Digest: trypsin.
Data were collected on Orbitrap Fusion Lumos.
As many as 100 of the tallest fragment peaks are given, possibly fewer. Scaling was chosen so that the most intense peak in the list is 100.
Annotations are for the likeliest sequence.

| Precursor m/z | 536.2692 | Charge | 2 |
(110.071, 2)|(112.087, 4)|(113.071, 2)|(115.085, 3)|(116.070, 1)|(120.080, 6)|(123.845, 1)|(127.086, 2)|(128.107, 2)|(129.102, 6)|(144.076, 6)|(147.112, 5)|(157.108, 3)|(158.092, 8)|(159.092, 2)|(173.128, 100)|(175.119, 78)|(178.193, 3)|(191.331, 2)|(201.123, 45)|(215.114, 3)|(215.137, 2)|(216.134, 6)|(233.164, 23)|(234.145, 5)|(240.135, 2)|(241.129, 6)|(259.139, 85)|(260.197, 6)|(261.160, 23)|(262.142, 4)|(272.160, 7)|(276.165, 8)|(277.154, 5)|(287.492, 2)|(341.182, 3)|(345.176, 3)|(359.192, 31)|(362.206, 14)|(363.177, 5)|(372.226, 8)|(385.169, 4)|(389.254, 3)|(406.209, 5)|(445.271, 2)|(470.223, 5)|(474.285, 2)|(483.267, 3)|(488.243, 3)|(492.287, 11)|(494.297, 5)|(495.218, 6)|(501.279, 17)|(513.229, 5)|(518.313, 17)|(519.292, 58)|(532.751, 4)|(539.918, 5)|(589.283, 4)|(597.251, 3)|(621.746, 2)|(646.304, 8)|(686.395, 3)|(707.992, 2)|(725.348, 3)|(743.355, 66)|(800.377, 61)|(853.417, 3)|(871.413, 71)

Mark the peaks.
ion	m/z
y1-H2O	129.102
y1	147.112
a2	173.128
b2	201.123
y2	262.142
b3	272.160
y3-H2O	341.182
y3	359.192
y7-H2O^2+	363.177
int(PGTE)	385.169
y4-H2O	470.223
y5	589.283
int(PGTEPD)	597.251
y6	646.304
y7-H2O	725.348
y7	743.355
y8	800.377
y9	871.413

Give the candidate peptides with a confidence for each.
#1 SLAGPGTEPDK 99%

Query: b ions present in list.
b2 and b3.

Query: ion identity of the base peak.
Peak m/z 173.128 -> a2: the first 2 residues (SL), charge 1+, minus CO.

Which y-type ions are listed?
y1, y2, y3, y5, y6, y7, y8 and y9.

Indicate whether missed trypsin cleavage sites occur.
It has none.